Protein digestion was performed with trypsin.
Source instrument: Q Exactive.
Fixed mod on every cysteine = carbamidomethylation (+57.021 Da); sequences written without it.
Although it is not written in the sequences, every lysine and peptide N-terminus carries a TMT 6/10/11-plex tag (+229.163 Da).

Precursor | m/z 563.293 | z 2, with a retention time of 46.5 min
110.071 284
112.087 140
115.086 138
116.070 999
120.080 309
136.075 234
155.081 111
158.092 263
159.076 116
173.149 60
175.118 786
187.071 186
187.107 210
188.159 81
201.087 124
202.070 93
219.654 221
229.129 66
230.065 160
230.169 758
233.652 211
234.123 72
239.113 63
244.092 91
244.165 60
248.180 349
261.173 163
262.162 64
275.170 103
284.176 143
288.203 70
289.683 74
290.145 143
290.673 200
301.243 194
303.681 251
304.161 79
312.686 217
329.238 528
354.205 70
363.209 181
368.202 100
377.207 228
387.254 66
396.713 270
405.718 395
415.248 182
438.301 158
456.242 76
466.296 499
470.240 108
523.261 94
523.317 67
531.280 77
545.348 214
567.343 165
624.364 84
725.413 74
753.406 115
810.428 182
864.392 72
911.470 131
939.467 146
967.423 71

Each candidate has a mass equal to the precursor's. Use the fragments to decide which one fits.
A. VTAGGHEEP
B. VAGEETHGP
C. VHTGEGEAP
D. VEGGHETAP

Answer: C, VHTGEGEAP. Matched b and y ions by option: 2 for A, 2 for B, 13 for C and 5 for D.

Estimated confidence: 0.99
Peaks accounted for: y1 116.070; intact tag 230.169; b1 329.238; b2 466.296; b6^2+ 405.718; imm H 110.071; b6-18^2+ 396.713; b4-18^2+ 303.681; b5^2+ 377.207; b4^2+ 312.686; y2 187.107; a1 301.243; int. GE 187.071; b6 810.428; b3 567.343; a2 438.301; b7 939.467; a7 911.470; int. EA 201.087; int. TG 159.076; b5 753.406; b7^2+ 470.240; b5-18^2+ 368.202; int. GEG 244.092; b4 624.364; a5 725.413; int. HT 239.113